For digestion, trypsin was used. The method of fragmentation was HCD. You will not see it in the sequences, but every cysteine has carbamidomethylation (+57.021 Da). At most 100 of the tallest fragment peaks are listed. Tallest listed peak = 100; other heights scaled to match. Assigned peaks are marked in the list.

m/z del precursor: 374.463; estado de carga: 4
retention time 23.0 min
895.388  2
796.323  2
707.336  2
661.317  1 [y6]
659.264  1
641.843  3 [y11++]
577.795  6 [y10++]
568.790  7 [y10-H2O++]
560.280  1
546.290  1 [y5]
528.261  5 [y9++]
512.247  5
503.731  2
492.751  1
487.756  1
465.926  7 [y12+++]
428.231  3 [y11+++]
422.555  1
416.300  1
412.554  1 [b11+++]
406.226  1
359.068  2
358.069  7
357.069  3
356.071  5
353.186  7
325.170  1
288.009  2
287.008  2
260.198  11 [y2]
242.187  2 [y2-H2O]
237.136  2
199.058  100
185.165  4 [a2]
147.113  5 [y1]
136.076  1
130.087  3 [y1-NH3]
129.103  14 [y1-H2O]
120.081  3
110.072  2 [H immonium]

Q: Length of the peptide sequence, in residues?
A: Peptide length = 13 residues.

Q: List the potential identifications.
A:
* VIKVHEKDNGDIK [0.99]

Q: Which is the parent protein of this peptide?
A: Signal peptidase complex catalytic subunit SEC11C (SEC11C, Q9BY50), residues 110 to 122.

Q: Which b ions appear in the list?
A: b11.

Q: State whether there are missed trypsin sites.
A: Yes, 2; the enzyme did not cut after K3 and K7.

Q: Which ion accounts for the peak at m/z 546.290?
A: m/z 546.290 represents y5, namely the last 5 residues (NGDIK), charge 1+.